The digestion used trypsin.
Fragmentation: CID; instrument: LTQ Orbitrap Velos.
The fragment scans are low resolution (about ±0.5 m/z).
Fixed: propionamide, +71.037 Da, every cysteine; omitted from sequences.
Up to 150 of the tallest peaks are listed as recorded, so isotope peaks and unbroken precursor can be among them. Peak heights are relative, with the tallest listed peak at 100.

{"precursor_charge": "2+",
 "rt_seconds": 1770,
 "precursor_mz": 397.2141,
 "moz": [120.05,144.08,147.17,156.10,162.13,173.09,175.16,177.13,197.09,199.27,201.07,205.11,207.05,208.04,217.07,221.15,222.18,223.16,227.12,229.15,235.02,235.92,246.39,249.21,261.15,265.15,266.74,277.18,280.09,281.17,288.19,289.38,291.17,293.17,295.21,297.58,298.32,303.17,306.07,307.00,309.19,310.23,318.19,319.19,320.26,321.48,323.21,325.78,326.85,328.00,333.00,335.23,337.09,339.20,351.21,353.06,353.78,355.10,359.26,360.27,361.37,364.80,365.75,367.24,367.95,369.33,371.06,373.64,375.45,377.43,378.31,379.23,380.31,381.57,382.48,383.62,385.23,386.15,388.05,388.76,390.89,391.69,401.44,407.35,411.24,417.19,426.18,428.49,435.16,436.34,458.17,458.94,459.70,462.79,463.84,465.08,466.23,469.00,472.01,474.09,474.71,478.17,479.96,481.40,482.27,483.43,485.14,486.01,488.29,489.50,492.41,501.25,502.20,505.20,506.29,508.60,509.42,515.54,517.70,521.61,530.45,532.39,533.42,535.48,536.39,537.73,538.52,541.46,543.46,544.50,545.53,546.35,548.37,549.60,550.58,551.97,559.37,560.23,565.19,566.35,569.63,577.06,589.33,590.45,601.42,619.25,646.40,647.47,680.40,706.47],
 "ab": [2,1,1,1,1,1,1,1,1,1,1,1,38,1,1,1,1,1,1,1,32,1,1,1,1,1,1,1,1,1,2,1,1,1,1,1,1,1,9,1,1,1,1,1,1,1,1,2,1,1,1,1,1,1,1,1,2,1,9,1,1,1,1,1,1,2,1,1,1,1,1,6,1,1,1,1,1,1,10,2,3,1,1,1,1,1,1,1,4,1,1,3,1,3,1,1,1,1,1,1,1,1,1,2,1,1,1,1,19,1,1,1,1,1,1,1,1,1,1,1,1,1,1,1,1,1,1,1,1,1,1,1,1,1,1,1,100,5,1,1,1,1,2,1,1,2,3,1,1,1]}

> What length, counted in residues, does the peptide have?
7 amino acid residues.

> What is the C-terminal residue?
Arginine (R).

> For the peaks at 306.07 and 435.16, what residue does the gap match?
Difference 129.09, in line with glutamate (E) (residue mass 129.04).

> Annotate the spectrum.
359.26,y3
488.29,y4
559.37,y5
235.02,b2
306.07,b3
435.16,b4
207.05,a2
388.05,precursor-H2O 2+
360.27,y3 13C
436.34,b4 13C
560.23,y5 13C

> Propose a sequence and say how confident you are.
SFAEALR (confident)

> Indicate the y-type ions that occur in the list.
y3, y4 and y5.

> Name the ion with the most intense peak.
You are looking at y5 at m/z 559.37, which corresponds to the last 5 residues (AEALR), charge 1+.